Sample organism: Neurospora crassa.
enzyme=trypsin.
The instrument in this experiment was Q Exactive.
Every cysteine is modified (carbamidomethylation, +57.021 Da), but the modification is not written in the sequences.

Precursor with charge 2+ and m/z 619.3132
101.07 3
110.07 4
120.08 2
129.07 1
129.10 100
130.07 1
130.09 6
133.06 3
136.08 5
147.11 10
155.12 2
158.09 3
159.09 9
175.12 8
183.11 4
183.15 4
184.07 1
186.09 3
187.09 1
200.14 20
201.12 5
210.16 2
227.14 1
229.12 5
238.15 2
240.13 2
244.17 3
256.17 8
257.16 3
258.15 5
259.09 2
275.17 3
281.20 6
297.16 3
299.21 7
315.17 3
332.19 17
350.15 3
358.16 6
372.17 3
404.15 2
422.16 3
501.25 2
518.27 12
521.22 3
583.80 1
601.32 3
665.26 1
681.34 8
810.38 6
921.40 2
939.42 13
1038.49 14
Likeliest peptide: AKVEEYWGQK
Confidence: 99%
Next best: nothing close
Formula: C57H84N14O17; Theoretical neutral mass: 1236.6139 Da; Precursor error: -1.6 ppm; Cleavages seen: 9 of 9; Species: Neurospora crassa; Precursor neutral mass: 1236.612 Da; Order taken from the database: none
Marked peaks:
101.07 3 immonium Q
110.07 4 unknown
120.08 2 unknown
129.07 1 unknown
129.10 100 y1-H2O
130.07 1 unknown
130.09 6 y1-NH3
133.06 3 unknown
136.08 5 immonium Y
147.11 10 y1
155.12 2 unknown
158.09 3 int GQ-CO
159.09 9 immonium W
175.12 8 unknown
183.11 4 b2-NH3
183.15 4 unknown
184.07 1 unknown
186.09 3 int GQ
187.09 1 unknown
200.14 20 b2
201.12 5 int VE-CO
210.16 2 unknown
227.14 1 unknown
229.12 5 int VE
238.15 2 unknown
240.13 2 unknown
244.17 3 unknown
256.17 8 unknown
257.16 3 y2-H2O
258.15 5 y2-NH3
259.09 2 int EE
275.17 3 y2
281.20 6 b3-H2O
297.16 3 unknown
299.21 7 b3
315.17 3 y3-NH3
332.19 17 y3
350.15 3 int YW
358.16 6 int VEE
372.17 3 int WGQ
404.15 2 int EEY-H2O
422.16 3 int EEY
501.25 2 y4-NH3
518.27 12 y4
521.22 3 int VEEY
583.80 1 y9²⁺
601.32 3 unknown
665.26 1 unknown
681.34 8 y5
810.38 6 y6
921.40 2 unknown
939.42 13 y7
1038.49 14 y8